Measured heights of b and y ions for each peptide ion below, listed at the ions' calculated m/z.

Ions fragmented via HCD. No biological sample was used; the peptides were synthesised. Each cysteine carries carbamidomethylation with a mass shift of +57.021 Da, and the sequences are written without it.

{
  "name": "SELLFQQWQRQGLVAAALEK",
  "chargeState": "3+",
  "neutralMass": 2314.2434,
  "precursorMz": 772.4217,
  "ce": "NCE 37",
  "peaks": [[1597.881, 39, "y14+"], [1469.822, 27, "y13+"], [1050.092, 19, "y18++"], [999.583, 27, "y10+"], [993.550, 68, "y17++"], [937.008, 163, "y16++"], [928.494, 20, "b16++"], [871.525, 34, "y9+"], [863.473, 110, "y15++"], [846.436, 22, "b7+"], [814.503, 26, "y8+"], [799.444, 91, "y14++"], [735.415, 90, "y13++"], [718.377, 18, "b6+"], [701.419, 90, "y7+"], [642.375, 57, "y12++"], [602.351, 130, "y6+"], [590.318, 26, "b5+"], [578.346, 33, "y11++"], [531.314, 115, "y5+"], [460.277, 147, "y4+"], [443.250, 52, "b4+"], [389.239, 156, "y3+"], [330.166, 554, "b3+"], [217.082, 999, "b2+"], [147.113, 179, "y1+"]]
}

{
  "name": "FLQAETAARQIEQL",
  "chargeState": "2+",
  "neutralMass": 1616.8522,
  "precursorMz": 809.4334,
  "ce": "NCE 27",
  "peaks": [[1486.765, 14, "b13+"], [1358.706, 644, "b12+"], [1357.707, 186, "y12+"], [1229.664, 999, "b11+"], [1229.648, 999, "y11+"], [1158.611, 383, "y10+"], [1116.580, 157, "b10+"], [1029.569, 466, "y9+"], [988.521, 168, "b9+"], [928.521, 270, "y8+"], [857.484, 300, "y7+"], [832.420, 42, "b8+"], [786.447, 190, "y6+"], [761.383, 39, "b7+"], [743.886, 102, "b13++"], [690.346, 52, "b6+"], [679.857, 198, "b12++"], [679.357, 105, "y12++"], [630.346, 41, "y5+"], [615.336, 106, "b11++"], [615.328, 106, "y11++"], [589.298, 123, "b5+"], [558.793, 178, "b10++"], [502.287, 24, "y4+"], [494.764, 28, "b9++"], [460.255, 156, "b4+"], [389.218, 516, "b3+"], [261.160, 285, "b2+"], [260.160, 354, "y2+"], [132.102, 38, "y1+"]]
}

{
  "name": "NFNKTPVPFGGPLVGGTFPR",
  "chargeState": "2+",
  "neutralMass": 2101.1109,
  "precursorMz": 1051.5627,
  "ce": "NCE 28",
  "peaks": [[1598.869, 201, "y16+"], [1497.821, 999, "y15+"], [1468.795, 38, "b14+"], [1301.700, 848, "y13+"], [1057.579, 87, "y11+"], [1000.557, 42, "y10+"], [994.541, 48, "y19++"], [921.007, 147, "y18++"], [863.986, 119, "y17++"], [801.425, 310, "b7+"], [702.357, 31, "b6+"], [651.354, 100, "y13++"], [634.331, 127, "y6+"], [605.304, 737, "b5+"], [577.309, 36, "y5+"], [504.257, 211, "b4+"], [272.172, 39, "y2+"], [262.119, 231, "b2+"], [175.119, 43, "y1+"]]
}

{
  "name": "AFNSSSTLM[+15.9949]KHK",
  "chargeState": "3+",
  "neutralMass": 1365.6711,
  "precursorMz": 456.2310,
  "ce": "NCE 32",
  "peaks": [[1034.530, 129, "y9+"], [947.498, 206, "y8+"], [860.466, 547, "y7+"], [773.434, 317, "y6+"], [672.386, 293, "y5+"], [648.324, 298, "y11++"], [574.790, 999, "y10++"], [559.302, 317, "y4+"], [542.261, 132, "b10++"], [517.769, 664, "y9++"], [474.253, 311, "y8++"], [430.737, 244, "y7++"], [412.267, 131, "y3+"], [284.172, 659, "y2+"], [219.113, 529, "b2+"], [147.113, 971, "y1+"]]
}

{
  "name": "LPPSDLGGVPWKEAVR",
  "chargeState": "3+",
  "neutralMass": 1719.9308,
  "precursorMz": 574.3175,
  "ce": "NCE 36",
  "peaks": [[1413.749, 41, "y13+"], [1326.716, 32, "y12+"], [1211.690, 54, "y11+"], [1098.605, 251, "y10+"], [1041.584, 91, "y9+"], [984.562, 37, "y8+"], [885.494, 999, "y7+"], [836.451, 12, "b9+"], [804.431, 44, "y15++"], [788.441, 161, "y6+"], [755.904, 284, "y14++"], [737.383, 11, "b8+"], [724.383, 76, "b14++"], [707.378, 92, "y13++"], [663.862, 48, "y12++"], [606.348, 61, "y11++"], [602.362, 267, "y5+"], [549.806, 62, "y10++"], [510.256, 15, "b5+"], [474.267, 199, "y4+"], [443.251, 303, "y7++"], [394.724, 29, "y6++"], [345.224, 93, "y3+"], [301.685, 16, "y5++"], [274.187, 15, "y2+"], [211.144, 116, "b2+"], [175.119, 110, "y1+"]]
}

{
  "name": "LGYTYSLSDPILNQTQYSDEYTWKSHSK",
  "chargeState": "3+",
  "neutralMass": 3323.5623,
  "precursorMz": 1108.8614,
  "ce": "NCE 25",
  "peaks": [[1759.792, 193, "y14+"], [1658.745, 197, "y13+"], [1445.680, 308, "y24++"], [1367.623, 170, "y11+"], [1364.148, 216, "y23++"], [1320.632, 147, "y22++"], [1264.090, 349, "y21++"], [1220.574, 189, "y20++"], [1165.564, 178, "y9+"], [1163.061, 999, "y19++"], [1036.521, 224, "y8+"], [1001.451, 327, "y16++"], [1000.462, 117, "b9+"], [873.458, 169, "y7+"], [772.410, 214, "y6+"], [765.847, 112, "y12++"], [685.319, 166, "b6+"], [684.315, 108, "y11++"], [586.331, 129, "y5+"], [458.236, 255, "y4+"], [435.224, 287, "b4+"], [371.204, 129, "y3+"], [334.176, 237, "b3+"], [234.145, 131, "y2+"]]
}

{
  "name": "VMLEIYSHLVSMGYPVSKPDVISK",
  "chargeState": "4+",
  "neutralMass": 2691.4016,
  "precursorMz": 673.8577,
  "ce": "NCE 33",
  "peaks": [[1086.565, 80, "b9+"], [1069.625, 679, "y10+"], [1054.048, 110, "y19++"], [972.572, 228, "y9+"], [929.001, 102, "y17++"], [873.504, 369, "y8+"], [860.471, 142, "y16++"], [821.438, 318, "y22+++"], [803.929, 153, "y15++"], [786.472, 96, "y7+"], [783.743, 99, "y21+++"], [754.395, 203, "y14++"], [740.729, 120, "y20+++"], [703.035, 81, "y19+++"], [658.377, 462, "y6+"], [645.359, 142, "y12++"], [535.316, 999, "y10++"], [473.243, 96, "b4+"], [446.297, 112, "y4+"], [437.256, 78, "y8++"], [347.229, 85, "y3+"], [344.200, 118, "b3+"], [234.145, 275, "y2+"], [231.116, 703, "b2+"], [147.113, 315, "y1+"]]
}

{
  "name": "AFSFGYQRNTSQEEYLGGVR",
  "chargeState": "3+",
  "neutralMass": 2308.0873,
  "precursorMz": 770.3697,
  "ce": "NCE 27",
  "peaks": [[1137.553, 92, "y10+"], [1050.521, 124, "y9+"], [1045.998, 999, "y18++"], [1002.482, 432, "y17++"], [928.948, 879, "y16++"], [922.463, 192, "y8+"], [900.437, 218, "y15++"], [823.366, 75, "b14++"], [818.906, 127, "y14++"], [793.420, 187, "y7+"], [754.876, 114, "y13++"], [664.378, 323, "y6+"], [501.314, 205, "y5+"], [388.230, 293, "y4+"], [331.209, 58, "y3+"], [306.145, 139, "b3+"], [274.187, 41, "y2+"], [219.113, 338, "b2+"], [175.119, 75, "y1+"]]
}

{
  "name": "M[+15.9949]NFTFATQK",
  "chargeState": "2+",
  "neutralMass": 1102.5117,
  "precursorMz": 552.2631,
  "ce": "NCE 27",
  "peaks": [[956.484, 236, "y8+"], [842.441, 722, "y7+"], [829.355, 11, "b7+"], [728.307, 33, "b6+"], [695.372, 999, "y6+"], [657.270, 14, "b5+"], [594.325, 549, "y5+"], [510.202, 69, "b4+"], [447.256, 321, "y4+"], [421.724, 11, "y7++"], [409.154, 400, "b3+"], [376.219, 278, "y3+"], [275.171, 135, "y2+"], [262.086, 531, "b2+"], [147.113, 151, "y1+"]]
}

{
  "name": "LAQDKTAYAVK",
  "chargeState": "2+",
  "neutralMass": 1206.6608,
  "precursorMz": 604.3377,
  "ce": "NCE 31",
  "peaks": [[1061.563, 168, "b10+"], [1023.547, 264, "y9+"], [962.494, 280, "b9+"], [895.488, 478, "y8+"], [780.461, 199, "y7+"], [652.366, 229, "y6+"], [547.796, 999, "y10++"], [512.277, 427, "y9++"], [481.751, 136, "b9++"], [446.232, 141, "b8++"], [313.187, 177, "b3+"], [246.181, 197, "y2+"], [185.128, 316, "b2+"], [147.113, 759, "y1+"]]
}

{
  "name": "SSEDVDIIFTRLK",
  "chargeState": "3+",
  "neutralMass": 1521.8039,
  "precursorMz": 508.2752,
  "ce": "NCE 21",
  "peaks": [[1005.609, 4, "y8+"], [890.582, 6, "y7+"], [859.404, 2, "b8+"], [777.498, 23, "y6+"], [746.320, 20, "b7+"], [718.393, 236, "y12++"], [674.877, 999, "y11++"], [664.414, 82, "y5+"], [633.236, 16, "b6+"], [610.356, 308, "y10++"], [552.842, 71, "y9++"], [518.209, 6, "b5+"], [517.346, 20, "y4+"], [503.308, 51, "y8++"], [445.795, 28, "y7++"], [419.141, 15, "b4+"], [416.298, 4, "y3+"], [389.253, 22, "y6++"], [332.711, 16, "y5++"], [304.114, 10, "b3+"], [260.197, 6, "y2+"], [259.176, 1, "y4++"], [175.071, 218, "b2+"], [147.113, 6, "y1+"]]
}